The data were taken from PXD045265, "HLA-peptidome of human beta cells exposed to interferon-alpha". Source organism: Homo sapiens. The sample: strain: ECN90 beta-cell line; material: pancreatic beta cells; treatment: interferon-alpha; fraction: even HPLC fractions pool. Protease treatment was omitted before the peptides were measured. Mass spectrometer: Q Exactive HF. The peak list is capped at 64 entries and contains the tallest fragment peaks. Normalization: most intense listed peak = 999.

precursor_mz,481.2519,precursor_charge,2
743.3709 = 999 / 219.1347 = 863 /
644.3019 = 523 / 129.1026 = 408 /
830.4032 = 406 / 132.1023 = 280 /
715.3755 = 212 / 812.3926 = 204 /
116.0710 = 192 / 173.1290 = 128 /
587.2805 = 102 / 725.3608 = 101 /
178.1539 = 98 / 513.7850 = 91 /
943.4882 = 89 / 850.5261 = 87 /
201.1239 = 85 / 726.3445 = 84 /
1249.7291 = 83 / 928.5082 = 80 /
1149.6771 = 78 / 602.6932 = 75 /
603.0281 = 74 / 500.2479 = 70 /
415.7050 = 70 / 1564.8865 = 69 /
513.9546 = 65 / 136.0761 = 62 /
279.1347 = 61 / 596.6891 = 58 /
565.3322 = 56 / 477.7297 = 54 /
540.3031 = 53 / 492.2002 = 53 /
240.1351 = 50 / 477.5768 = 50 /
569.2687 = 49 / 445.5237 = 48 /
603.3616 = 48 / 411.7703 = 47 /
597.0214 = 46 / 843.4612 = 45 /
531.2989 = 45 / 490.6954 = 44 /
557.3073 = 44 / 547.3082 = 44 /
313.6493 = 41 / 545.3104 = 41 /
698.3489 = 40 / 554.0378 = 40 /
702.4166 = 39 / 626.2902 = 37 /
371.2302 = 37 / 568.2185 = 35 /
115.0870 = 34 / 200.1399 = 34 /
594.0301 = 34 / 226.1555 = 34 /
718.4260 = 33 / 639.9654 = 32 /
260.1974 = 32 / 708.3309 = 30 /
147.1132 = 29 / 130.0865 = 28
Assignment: KEGNASGVSL
Est. probability: 99%
Modified residues: none | Monoisotopic mass: 960.4876 Da | Matched intensity: 58% | Bond coverage: 5 of 9 | Protein: Elongation factor 1-alpha 2 (EEF1A2, Q05639) | Residues: 219-228 | Organism: Homo sapiens | Order not fixed by the main ion series: K1-A5
Annotated peaks:
743.3709 = 999 (b8) / 219.1347 = 863 (y2) /
644.3019 = 523 (b7) / 129.1026 = 408 (unknown) /
830.4032 = 406 (b9) / 132.1023 = 280 (y1) /
715.3755 = 212 (a8) / 812.3926 = 204 (b9-H2O) /
116.0710 = 192 (unknown) / 173.1290 = 128 (unknown) /
587.2805 = 102 (b6) / 725.3608 = 101 (b8-H2O) /
178.1539 = 98 (unknown) / 513.7850 = 91 (unknown) /
943.4882 = 89 (unknown) / 850.5261 = 87 (unknown) /
201.1239 = 85 (y2-H2O) / 726.3445 = 84 (b8-NH3) /
1249.7291 = 83 (unknown) / 928.5082 = 80 (unknown) /
1149.6771 = 78 (unknown) / 602.6932 = 75 (unknown) /
603.0281 = 74 (unknown) / 500.2479 = 70 (b5) /
415.7050 = 70 (b9^2) / 1564.8865 = 69 (unknown) /
513.9546 = 65 (unknown) / 136.0761 = 62 (unknown) /
279.1347 = 61 (unknown) / 596.6891 = 58 (unknown) /
565.3322 = 56 (unknown) / 477.7297 = 54 (unknown) /
540.3031 = 53 (unknown) / 492.2002 = 53 (unknown) /
240.1351 = 50 (b2-H2O) / 477.5768 = 50 (unknown) /
569.2687 = 49 (b6-H2O) / 445.5237 = 48 (unknown) /
603.3616 = 48 (unknown) / 411.7703 = 47 (unknown) /
597.0214 = 46 (unknown) / 843.4612 = 45 (unknown) /
531.2989 = 45 (unknown) / 490.6954 = 44 (unknown) /
557.3073 = 44 (unknown) / 547.3082 = 44 (unknown) /
313.6493 = 41 (b7-H2O^2) / 545.3104 = 41 (unknown) /
698.3489 = 40 (unknown) / 554.0378 = 40 (unknown) /
702.4166 = 39 (unknown) / 626.2902 = 37 (b7-H2O) /
371.2302 = 37 (unknown) / 568.2185 = 35 (unknown) /
115.0870 = 34 (unknown) / 200.1399 = 34 (unknown) /
594.0301 = 34 (unknown) / 226.1555 = 34 (unknown) /
718.4260 = 33 (unknown) / 639.9654 = 32 (unknown) /
260.1974 = 32 (unknown) / 708.3309 = 30 (unknown) /
147.1132 = 29 (unknown) / 130.0865 = 28 (unknown)